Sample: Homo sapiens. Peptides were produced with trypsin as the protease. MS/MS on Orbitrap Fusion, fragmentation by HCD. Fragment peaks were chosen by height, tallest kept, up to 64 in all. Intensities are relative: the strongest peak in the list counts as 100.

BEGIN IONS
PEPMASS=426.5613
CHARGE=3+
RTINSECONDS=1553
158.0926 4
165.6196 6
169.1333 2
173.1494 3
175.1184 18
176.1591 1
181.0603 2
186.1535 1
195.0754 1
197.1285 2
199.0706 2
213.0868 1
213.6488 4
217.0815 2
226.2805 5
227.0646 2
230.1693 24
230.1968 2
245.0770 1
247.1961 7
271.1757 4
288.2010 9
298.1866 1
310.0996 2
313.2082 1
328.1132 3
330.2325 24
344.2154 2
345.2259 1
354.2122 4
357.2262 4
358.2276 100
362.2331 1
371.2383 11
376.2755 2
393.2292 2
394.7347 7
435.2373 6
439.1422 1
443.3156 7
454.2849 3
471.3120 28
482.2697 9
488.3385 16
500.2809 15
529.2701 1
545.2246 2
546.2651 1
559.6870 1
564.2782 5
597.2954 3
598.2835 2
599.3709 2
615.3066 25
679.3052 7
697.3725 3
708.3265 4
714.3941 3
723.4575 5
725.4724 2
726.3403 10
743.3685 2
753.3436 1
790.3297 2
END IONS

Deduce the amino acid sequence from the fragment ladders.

Neutral precursor mass: 1276.662 Da, from m/z 426.5613 at charge 3+.

y series from the C-terminal end, starting value H2O + H+ (19.018):
y1 175.1184: +156.1006 = R
y2 288.2010: +113.0826 = L/I
y3 435.2373: +147.0363 = M(+15.99)
y4 564.2782: +129.0409 = E
y5 679.3052: +115.0270 = D
Whole peptide (MH+) minus the last y ion: 598.36 = an unresolved gap

The b series is read from the N-terminus and starts from a proton (1.007):
b1 358.2276: +357.2203 = Q with the terminal +229.16
b2 471.3120: +113.0844 = L/I
b3 599.3709: +128.0589 = Q
b4 714.3941: +115.0232 = D

Matched peptide: [TMT6plex]-QLQDEM[Oxidation]LR. Calculated mass: 1276.665 Da. The ladders do not distinguish L from I.

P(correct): 99%
Peak annotations:
- 158.09: y1-17
- 175.12: y1
- 217.08: DE-28 internal
- 227.06: DE-18 internal
- 230.17: cleaved tag
- 245.08: DE internal
- 271.18: y2-17
- 288.20: y2
- 330.23: a1
- 358.23: b1
- 371.24: y3-64
- 435.24: y3
- 443.32: a2
- 454.28: b2-17
- 471.31: b2
- 500.28: y4-64
- 546.27: y4-18
- 564.28: y4
- 599.37: b3
- 615.31: y5-64
- 679.31: y5
- 697.37: b4-17
- 714.39: b4
- 743.37: y6-64
- 790.33: y6-17